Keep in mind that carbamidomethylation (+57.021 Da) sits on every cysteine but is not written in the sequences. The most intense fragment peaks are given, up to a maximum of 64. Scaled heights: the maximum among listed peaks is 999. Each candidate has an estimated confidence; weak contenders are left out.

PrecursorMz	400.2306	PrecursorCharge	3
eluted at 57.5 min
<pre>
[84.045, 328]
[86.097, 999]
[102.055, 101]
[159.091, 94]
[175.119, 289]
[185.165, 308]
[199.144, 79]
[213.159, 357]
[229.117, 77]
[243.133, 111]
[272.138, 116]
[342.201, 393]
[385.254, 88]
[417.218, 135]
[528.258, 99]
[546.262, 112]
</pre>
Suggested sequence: VLEVLVEQNR
Conf.: very high
Formula: C52H91N15O17
Error: -1.5 ppm
Backbone bonds with an ion: 5 of 9
Identified fragments: 86.097 [imm(L/I)]; 342.201 [b3+]; 213.159 [b2+]; 84.045 [imm(E-H2O)]; 185.165 [a2+]; 175.119 [y1+]; 417.218 [y3+]; 272.138 [y2-NH3+]; 546.262 [y4+]; 243.133 [int. LE]; 102.055 [imm(E)]; 229.117 [int. EV]

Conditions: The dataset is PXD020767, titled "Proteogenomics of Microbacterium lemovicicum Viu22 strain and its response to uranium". organism=Microbacterium sp. LEw-1055. Recorded for this sample: strain: Viu22. For digestion, trypsin was used. Instrument for these spectra: Q Exactive HF.